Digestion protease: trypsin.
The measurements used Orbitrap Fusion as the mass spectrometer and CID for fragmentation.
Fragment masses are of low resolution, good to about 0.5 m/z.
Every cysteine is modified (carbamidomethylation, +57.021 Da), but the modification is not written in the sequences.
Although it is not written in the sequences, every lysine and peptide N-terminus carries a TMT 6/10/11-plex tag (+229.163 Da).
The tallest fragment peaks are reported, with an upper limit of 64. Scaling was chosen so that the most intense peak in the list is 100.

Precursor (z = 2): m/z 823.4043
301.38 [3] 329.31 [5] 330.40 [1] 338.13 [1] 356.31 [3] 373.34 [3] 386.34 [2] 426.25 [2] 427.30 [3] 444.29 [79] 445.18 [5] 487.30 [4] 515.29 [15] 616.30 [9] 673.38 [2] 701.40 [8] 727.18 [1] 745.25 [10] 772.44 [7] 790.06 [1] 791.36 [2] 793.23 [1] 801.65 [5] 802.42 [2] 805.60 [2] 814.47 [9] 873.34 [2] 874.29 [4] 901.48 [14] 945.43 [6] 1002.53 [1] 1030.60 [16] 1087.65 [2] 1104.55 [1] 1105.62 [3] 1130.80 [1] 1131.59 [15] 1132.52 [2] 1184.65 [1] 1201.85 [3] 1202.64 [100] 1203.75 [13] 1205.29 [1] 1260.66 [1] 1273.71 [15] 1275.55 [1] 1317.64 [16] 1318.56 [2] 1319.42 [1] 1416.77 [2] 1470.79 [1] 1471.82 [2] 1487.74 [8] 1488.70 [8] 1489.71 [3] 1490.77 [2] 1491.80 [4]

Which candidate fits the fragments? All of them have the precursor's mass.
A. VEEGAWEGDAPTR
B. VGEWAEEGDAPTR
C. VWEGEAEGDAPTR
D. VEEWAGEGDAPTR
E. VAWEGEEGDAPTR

B, VGEWAEEGDAPTR. The counts of b and y ions that match are 13 for A, 20 for B, 17 for C, 14 for D and 14 for E.

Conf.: 99%
Annotated peaks:
ion	m/z
a1	301.38
b1	329.31
y3-NH3	356.31
b2	386.34
y4-H2O	426.25
y4-NH3	427.30
y4	444.29
y4 13C	445.18
a3	487.30
b3	515.29
y6	616.30
a4	673.38
b4	701.40
y7	745.25
b5	772.44
p-H2O++	814.47
y8	874.29
b6	901.48
y9	945.43
b7	1030.60
y10	1131.59
y10 13C	1132.52
b9	1202.64
b9 13C	1203.75
b10	1273.71
y12	1317.64
y12 13C	1318.56
b12	1471.82